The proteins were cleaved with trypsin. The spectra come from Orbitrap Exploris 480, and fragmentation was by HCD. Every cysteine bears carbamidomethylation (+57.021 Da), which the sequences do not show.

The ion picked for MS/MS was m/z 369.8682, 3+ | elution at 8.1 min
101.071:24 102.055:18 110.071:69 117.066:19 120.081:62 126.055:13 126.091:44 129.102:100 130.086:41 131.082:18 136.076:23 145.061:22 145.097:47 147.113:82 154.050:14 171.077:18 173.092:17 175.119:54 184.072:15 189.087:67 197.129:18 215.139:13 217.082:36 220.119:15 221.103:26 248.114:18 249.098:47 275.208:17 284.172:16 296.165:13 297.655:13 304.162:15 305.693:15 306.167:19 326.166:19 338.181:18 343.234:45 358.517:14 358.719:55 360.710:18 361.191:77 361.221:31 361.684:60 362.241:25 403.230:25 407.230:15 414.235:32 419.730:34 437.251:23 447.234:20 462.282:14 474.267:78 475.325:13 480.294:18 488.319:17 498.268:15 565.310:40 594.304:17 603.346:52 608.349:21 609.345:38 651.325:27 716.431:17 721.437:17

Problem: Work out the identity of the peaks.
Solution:
| m/z | ion |
|---|---|
| 147.113 | y1 |
| 343.234 | y3 |
| 480.294 | y4 |
| 608.349 | y5 |
| 721.437 | y6 |
| 361.221 | y6++ |
| 129.102 | y1-H2O |
| 130.086 | y1-NH3 |
| 462.282 | y4-H2O |
| 296.165 | y5-NH3++ |
| 403.230 | y7-NH3++ |
| 101.071 | immonium Q |
| 110.071 | immonium H |

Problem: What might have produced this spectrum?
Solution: NNGTLQHPVK
Match confidence: high, 99%

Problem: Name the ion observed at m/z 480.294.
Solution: The ion observed at m/z 480.294 is y4. It represents the last 4 residues (HPVK), charge 1+.

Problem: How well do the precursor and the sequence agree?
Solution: From the calculated m/z, 369.8684, an error of -0.4 ppm follows.